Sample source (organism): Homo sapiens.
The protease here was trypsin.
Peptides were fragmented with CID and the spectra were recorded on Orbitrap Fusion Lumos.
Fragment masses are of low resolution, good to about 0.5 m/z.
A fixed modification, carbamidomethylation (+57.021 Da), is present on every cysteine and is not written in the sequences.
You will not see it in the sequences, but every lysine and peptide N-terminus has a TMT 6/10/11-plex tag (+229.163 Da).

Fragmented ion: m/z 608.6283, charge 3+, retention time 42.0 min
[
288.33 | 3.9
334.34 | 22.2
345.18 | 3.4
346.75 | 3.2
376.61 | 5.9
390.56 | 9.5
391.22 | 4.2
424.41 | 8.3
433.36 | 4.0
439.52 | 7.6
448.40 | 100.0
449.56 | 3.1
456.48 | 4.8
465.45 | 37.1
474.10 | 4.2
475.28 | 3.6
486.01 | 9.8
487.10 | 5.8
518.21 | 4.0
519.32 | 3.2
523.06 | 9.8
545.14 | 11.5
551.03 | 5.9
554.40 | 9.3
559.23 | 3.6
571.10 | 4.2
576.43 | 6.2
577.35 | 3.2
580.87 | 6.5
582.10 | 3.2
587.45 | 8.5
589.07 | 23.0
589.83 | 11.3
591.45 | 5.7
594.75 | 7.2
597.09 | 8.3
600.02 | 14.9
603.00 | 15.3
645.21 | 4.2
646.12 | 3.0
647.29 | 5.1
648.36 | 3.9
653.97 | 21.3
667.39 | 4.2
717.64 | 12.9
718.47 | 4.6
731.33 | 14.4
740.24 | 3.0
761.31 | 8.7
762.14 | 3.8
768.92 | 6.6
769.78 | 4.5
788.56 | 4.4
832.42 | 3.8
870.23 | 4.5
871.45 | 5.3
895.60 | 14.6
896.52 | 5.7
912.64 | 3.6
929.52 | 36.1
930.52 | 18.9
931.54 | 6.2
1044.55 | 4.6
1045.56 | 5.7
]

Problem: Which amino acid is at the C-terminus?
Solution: Arginine, written R.

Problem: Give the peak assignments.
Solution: {"y2": 288.33, "y6": 717.64, "y7": 832.42, "y8": 929.52, "y8++": 465.45, "y9": 1044.55, "y9++": 523.06, "b2": 424.41, "b4++": 334.34, "b6": 895.60, "b6++": 448.40, "b8++": 554.40, "b12++": 768.92, "y6 isotope": 718.47, "b6 isotope": 896.52, "y8 isotope": 930.52}

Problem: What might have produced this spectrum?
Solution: GHQDLDPDNEGELR (prob. 0.99)

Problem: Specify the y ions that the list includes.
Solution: y2, y6, y7, y8 and y9.